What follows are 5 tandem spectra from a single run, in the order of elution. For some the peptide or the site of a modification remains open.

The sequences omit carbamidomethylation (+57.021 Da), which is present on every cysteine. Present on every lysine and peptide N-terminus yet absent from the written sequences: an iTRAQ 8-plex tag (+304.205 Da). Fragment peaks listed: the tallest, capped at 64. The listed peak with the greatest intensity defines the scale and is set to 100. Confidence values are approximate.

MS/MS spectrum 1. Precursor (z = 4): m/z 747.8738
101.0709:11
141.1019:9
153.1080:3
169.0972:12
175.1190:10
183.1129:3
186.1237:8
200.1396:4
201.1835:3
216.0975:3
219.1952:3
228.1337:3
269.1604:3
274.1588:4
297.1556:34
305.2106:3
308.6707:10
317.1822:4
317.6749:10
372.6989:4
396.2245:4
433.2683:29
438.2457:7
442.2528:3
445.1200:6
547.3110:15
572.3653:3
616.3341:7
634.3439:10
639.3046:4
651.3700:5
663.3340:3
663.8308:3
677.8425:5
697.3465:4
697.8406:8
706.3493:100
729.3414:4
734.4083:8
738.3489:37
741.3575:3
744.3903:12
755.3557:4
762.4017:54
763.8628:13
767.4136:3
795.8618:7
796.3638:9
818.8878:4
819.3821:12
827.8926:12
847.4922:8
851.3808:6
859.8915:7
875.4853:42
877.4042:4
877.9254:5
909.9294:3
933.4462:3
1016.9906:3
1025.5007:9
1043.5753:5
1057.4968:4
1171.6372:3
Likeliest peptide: QNSQLPAQVQN[Deamidated]GPSQEEM[Oxidation]EIQRR [probable, 90%]
Calculated monoisotopic mass: 2987.4674 Da; Precursor error: -0.4 ppm; Measured neutral mass: 2987.466 Da
Peaks accounted for: y1 +R = 175.1190, y4 +IQR = 572.3653, y12++ = 738.3489, y13++ +N[Deamidated] = 795.8618, y14++ +Q = 859.8915, y18++ = 1057.4968, b1 +Q = 433.2683, b2 +N = 547.3110, b3 +S = 634.3439, b4 +Q = 762.4017, b5 +L = 875.4853, b7 +PA = 1043.5753, b8 +Q = 1171.6372, y3-NH3 = 442.2528, y12-CH4SO++ = 706.3493, y12-H2O++ = 729.3414, y13-CH4SO++ = 763.8628, y14-CH4SO++ = 827.8926, y14-NH3++ = 851.3808, y18-CH4SO++ = 1025.5007, b3-H2O = 616.3341, b4-H2O = 744.3903, a4 = 734.4083, a5 = 847.4922, int. PA-CO = 141.1019, int. PA = 169.0972, int. QV-CO = 200.1396, int. SQ = 216.0975, int. QV = 228.1337, int. PAQ = 297.1556, int. PAQV = 396.2245, int. PAQVQN[Deamidated] = 639.3046, imm(Q) = 101.0709, cleaved tag = 305.2106, y13++ isotope = 796.3638

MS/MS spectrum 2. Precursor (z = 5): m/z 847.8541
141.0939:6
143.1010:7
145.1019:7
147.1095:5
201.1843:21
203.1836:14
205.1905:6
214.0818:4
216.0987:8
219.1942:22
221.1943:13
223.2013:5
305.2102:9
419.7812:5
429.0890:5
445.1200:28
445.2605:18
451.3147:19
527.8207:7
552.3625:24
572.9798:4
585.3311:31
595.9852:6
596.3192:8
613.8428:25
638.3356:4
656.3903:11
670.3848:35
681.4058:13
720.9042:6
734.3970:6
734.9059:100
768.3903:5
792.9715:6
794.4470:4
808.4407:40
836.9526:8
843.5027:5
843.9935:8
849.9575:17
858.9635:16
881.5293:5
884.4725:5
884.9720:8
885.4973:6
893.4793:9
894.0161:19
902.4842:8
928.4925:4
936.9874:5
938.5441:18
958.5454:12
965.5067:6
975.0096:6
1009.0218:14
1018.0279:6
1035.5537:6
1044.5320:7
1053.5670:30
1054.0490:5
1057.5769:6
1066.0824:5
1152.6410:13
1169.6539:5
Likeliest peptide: TKSEN[Deamidated]GLEFTSSGSANTETTKVNGSLETK [secure, 98%]
Calculated monoisotopic mass: 4234.2527 Da; Precursor error: -4.4 ppm; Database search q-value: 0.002; Measured neutral mass: 4234.234 Da
Peaks accounted for: y1 +K = 451.3147, y2 +T = 552.3625, y3 +E = 681.4058, y5 +SL = 881.5293, y6 +G = 938.5441, y15+++ = 734.3970, b2++ +TK = 419.7812, b4++ +SE = 527.8207, b5 +N[Deamidated] = 1169.6539, b5++ = 585.3311, b6++ +G = 613.8428, b7++ +L = 670.3848, b8++ +E = 734.9059, b9++ +F = 808.4407, b10++ +T = 858.9635, b11++ +S = 902.4842, b14++ +SGS = 1018.0279, y7-NH3 = 1035.5537, b5-NH3 = 1152.6410, b10-H2O++ = 849.9575, b11-H2O++ = 893.4793, b12-H2O++ = 936.9874, b13-H2O++ = 965.5067, b14-H2O++ = 1009.0218, b15-H2O++ = 1044.5320, int. NT = 216.0987, cleaved tag = 305.2102

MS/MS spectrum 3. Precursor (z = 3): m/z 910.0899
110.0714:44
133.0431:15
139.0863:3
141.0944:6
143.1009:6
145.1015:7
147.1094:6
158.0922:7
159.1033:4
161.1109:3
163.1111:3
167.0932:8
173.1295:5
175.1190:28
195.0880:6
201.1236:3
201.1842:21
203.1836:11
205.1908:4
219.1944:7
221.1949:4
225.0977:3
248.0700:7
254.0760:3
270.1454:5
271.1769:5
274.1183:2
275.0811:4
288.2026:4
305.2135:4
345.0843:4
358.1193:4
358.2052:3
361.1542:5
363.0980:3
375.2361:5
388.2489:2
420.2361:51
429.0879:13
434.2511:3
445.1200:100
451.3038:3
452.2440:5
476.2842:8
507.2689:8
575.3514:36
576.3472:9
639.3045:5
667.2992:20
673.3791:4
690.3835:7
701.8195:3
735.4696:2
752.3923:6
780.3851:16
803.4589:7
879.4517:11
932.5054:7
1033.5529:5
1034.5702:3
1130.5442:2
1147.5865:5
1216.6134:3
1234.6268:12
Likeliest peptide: N[Deamidated]SCIVCNM[Oxidation]GHSNTEIDVTSLR [probable, 90%]
Calculated monoisotopic mass: 2727.2569 Da; Precursor error: -3.3 ppm; Measured neutral mass: 2727.248 Da
Peaks accounted for: y1 +R = 175.1190, y2 +L = 288.2026, y3 +S = 375.2361, y4 +T = 476.2842, y5 +V = 575.3514, y6 +D = 690.3835, y7 +I = 803.4589, y8 +E = 932.5054, y9 +T = 1033.5529, y10 +N = 1147.5865, y11 +S = 1234.6268, b1 +N[Deamidated] = 420.2361, b2 +S = 507.2689, b3 +C = 667.2992, b4 +I = 780.3851, b5 +V = 879.4517, y1-NH3 = 158.0922, y2-NH3 = 271.1769, y3-NH3 = 358.2052, y11-H2O = 1216.6134, a3 = 639.3045, a4 = 752.3923, int. GH-CO = 167.0932, int. VT-CO = 173.1295, int. GH = 195.0880, int. VT = 201.1236, int. HS = 225.0977, int. SC = 248.0700, int. CI = 274.1183, int. CN = 275.0811, int. SCI = 361.1542, imm(H) = 110.0714, imm(C(cam)) = 133.0431, cleaved tag = 305.2135, y5 isotope = 576.3472, y9 isotope = 1034.5702

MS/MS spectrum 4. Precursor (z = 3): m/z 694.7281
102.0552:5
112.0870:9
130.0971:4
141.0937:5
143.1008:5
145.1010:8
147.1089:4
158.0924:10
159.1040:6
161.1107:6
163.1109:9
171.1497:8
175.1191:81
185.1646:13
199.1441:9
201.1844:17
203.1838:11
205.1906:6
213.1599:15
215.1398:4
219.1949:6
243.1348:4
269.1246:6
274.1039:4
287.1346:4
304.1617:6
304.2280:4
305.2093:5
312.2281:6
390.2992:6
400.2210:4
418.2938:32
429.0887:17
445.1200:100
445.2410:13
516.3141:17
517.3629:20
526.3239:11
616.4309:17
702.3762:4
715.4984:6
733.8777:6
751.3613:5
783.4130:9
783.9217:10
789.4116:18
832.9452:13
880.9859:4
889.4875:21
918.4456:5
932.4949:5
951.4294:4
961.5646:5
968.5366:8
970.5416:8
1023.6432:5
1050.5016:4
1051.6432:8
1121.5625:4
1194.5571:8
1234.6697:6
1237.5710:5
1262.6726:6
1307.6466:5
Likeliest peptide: no reliable match
Measured neutral mass: 2081.162 Da

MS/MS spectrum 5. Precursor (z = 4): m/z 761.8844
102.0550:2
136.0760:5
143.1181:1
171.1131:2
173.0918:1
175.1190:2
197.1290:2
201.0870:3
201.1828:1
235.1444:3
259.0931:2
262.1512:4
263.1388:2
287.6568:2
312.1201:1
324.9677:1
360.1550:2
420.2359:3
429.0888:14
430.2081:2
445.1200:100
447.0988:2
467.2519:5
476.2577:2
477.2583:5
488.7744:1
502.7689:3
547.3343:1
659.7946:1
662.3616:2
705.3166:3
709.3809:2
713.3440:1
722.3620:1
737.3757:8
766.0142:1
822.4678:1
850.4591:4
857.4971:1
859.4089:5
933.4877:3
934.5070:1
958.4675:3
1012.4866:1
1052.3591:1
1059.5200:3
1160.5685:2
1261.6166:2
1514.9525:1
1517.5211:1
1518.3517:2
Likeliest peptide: DGPYITAEEAVAVYTTTVHW[Dioxidation]LESR [probable, 85%]
Calculated monoisotopic mass: 3043.5081 Da; Precursor error: +0.1 ppm; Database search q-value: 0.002; Measured neutral mass: 3043.508 Da
Peaks accounted for: y1 +R = 175.1190, y2 +S = 262.1512, y6 = 859.4089, y6++ = 430.2081, y7 +V = 958.4675, y8 +T = 1059.5200, y9 +T = 1160.5685, y10 +T = 1261.6166, b1 +D = 420.2359, b2 +G = 477.2583, b4 +PY = 737.3757, b5 +I = 850.4591, y5-NH3 = 705.3166, b6-H2O = 933.4877, a4 = 709.3809, a5 = 822.4678, imm(E) = 102.0550, imm(Y) = 136.0760, b6-H2O isotope = 934.5070

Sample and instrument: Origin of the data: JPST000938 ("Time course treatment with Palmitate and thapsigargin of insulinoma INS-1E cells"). Organism: Rattus rattus. Cleavage enzyme: trypsin. Fragmentation was carried out by HCD, with LTQ Orbitrap Velos as the instrument.